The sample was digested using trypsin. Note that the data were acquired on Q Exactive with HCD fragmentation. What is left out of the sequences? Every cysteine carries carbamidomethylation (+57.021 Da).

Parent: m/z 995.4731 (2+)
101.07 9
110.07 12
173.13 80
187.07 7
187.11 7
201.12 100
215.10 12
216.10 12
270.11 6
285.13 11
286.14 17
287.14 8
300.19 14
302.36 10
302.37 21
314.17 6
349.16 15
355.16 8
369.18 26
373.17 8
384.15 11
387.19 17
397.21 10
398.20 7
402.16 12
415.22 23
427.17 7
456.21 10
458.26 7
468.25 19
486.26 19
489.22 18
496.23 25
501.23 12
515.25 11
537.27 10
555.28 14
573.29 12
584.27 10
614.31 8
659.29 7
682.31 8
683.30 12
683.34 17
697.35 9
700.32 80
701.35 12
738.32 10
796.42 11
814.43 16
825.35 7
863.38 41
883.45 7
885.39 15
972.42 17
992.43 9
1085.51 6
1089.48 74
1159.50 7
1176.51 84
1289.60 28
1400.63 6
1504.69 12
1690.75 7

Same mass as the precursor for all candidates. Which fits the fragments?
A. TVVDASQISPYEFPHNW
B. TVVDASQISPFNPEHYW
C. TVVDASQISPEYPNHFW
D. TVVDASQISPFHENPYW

The answer is TVVDASQISPEYPNHFW, option C. Series b and y, matched ions: 14 for A, 13 for B, 16 for C and 13 for D.

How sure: 99%
Peak annotations:
y_3+	489.22
y_5+	700.32
y_6+	863.38
y_7+	992.43
y_8+	1089.48
y_9+	1176.51
y_10+	1289.60
y_12+	1504.69
y_14+	1690.75
b_2+	201.12
b_3+	300.19
b_4+	415.22
b_5+	486.26
b_6+	573.29
b_7+	701.35
b_8+	814.43
y_5-NH3+	683.30
y_11-NH3+	1400.63
b_4-H2O+	397.21
b_5-H2O+	468.25
b_6-H2O+	555.28
b_7-H2O+	683.34
b_8-H2O+	796.42
b_9-H2O+	883.45
a_2+	173.13
a_5+	458.26
internal-DA	187.07
internal-VD-CO	187.11
internal-VD	215.10
internal-SQ	216.10
internal-HF	285.13
internal-VDA	286.14
internal-ASQ	287.14
internal-VVD	314.17
internal-PNH	349.16
internal-VDAS	373.17
internal-DASQ	402.16
internal-PNHF	496.23
internal-PEYPNH	738.32
Imm-Q	101.07
Imm-H	110.07